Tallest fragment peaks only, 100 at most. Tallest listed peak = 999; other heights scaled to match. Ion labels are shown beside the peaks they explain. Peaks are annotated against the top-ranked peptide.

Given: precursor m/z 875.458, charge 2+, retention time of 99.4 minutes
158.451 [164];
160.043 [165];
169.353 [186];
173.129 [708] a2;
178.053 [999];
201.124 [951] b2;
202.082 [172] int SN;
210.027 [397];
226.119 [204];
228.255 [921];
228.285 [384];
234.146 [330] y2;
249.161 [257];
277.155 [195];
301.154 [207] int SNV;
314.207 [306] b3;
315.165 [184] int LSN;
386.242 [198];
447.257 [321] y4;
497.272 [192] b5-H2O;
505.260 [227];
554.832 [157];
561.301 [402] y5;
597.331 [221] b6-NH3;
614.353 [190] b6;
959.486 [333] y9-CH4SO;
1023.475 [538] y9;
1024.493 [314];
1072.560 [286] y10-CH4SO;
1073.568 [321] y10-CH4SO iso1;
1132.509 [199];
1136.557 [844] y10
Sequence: SLLSNVISM(ox)DINNVSK
Confidence: fairly confident
Could also be: none
PTMs: oxidation on M9 | Formula: C73H128N20O27S | Calculated mass: 1748.8979 Da | Explained intensity: 57% | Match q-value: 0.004 | Observed mass: 1748.901 Da

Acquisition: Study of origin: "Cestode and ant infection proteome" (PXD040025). Source species: Temnothorax nylanderi. Proteins were proteolysed with trypsin. MS instrument: Q Exactive HF | fragmentation: HCD.